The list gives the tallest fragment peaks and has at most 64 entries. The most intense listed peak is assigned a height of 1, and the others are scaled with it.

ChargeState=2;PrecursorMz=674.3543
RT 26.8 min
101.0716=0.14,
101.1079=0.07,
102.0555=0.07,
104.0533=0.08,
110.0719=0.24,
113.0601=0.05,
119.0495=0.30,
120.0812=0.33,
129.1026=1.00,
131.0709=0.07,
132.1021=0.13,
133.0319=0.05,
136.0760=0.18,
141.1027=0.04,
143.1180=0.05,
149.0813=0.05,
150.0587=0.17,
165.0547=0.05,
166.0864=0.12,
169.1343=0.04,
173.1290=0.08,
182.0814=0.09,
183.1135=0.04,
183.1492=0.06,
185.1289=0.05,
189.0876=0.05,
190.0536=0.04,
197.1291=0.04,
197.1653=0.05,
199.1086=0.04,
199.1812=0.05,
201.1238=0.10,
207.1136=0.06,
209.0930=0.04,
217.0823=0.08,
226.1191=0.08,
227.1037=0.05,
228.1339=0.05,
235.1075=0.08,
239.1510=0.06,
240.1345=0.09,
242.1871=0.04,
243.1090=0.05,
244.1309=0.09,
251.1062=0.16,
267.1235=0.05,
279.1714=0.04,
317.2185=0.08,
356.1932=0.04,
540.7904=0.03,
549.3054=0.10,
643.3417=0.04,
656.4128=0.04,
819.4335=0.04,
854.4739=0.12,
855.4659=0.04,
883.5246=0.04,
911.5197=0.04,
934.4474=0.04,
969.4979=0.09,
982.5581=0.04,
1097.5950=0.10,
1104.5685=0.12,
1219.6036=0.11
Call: KDGIDRLIADTM
Match confidence: very high
Modifications: none; Molecular formula: C56H98N16O20S; Theoretical neutral mass: 1346.6864 Da; Error: +5.7 ppm; Intensity explained: 21%; Bonds covered: 7 of 11; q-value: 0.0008; Protein: Lipoprotein (NITMOv2_0584, A0A0K2G7W4); Observed mass: 1346.694 Da; Order not fixed by the main ion series: G3-D5, R6-I8
Peak assignments: 101.1079 a1; 104.0533 imm(M); 150.0587 y1; 226.1191 b2-H2O; 227.1037 b2-NH3; 244.1309 b2; 251.1062 y2; 540.7904 b10-NH3++; 549.3054 b10++; 819.4335 y7; 911.5197 b8; 982.5581 b9; 1097.5950 b10; 1104.5685 y10; 1219.6036 y11

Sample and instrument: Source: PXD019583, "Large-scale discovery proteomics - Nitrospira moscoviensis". Material from Nitrospira moscoviensis was analysed. Experimental condition: strain: M-1; genome: NZ_CP011801.1; material: cells; medium: NOB mineral salts medium with nitrite; setting: membrane bioreactor, steady state; extract: membrane protein fraction (DDM solubilised). The protease used was chymotrypsin. Mass spectrometer: Q Exactive.